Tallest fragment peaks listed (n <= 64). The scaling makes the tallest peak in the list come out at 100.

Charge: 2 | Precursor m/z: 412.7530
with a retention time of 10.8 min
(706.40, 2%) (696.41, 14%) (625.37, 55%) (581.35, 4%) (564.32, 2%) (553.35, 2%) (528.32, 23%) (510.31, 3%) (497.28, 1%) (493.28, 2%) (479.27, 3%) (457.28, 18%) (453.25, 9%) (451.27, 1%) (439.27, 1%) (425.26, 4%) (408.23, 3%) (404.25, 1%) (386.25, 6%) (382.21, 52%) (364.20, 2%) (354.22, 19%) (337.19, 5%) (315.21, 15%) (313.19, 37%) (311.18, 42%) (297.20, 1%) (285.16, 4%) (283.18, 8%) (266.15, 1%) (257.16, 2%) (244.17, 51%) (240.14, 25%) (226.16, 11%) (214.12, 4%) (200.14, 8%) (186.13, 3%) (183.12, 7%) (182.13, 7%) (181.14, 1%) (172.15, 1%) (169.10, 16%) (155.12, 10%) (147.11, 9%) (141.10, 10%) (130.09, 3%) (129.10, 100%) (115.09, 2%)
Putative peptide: KAPAAAAPK
Estimated confidence: confident, 99%
Next best: none found
PTMs: none
Chemical formula: C37H65N11O10
Calculated monoisotopic mass: 823.4916 Da
Precursor mass error: -0.2 ppm
Bond coverage: 8 of 8
Species: Drosophila melanogaster
Labelled peaks:
  147.11 y1
  244.17 y2
  315.21 y3
  386.25 y4
  457.28 y5
  528.32 y6
  625.37 y7
  313.19 y7^2
  696.41 y8
  200.14 b2
  297.20 b3
  439.27 b5
  510.31 b6
  581.35 b7
  129.10 y1-18
  130.09 y1-17
  226.16 y2-18
  182.13 b2-18
  183.12 b2-17
  493.28 b6-17
  564.32 b7-17
  172.15 a2
  553.35 a7
  404.25 prec-17^2
  141.10 AP-28 internal
  169.10 AP internal
  214.12 AAA internal
  240.14 APA internal
  285.16 AAAA internal
  311.18 APAA internal
  382.21 PAAAA internal
  479.27 PAAAAP internal

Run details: Taxon: Drosophila melanogaster. The study asks how the ER protein Gore-tex/Osiris23 (Gox) drives nanopore formation in Drosophila olfactory hair cuticle through ER-phagy and endocytosis. Affinity purification mass spectrometry of tagged Gox expressed in S2 cells was used to find interacting proteins, and a PTM analysis mapped Gox ubiquitination sites. The sample: strain: Schneider 2 (S2) cells; material: cultured cells; medium: Sf-900II serum-free medium. Enzyme used for proteolysis: trypsin.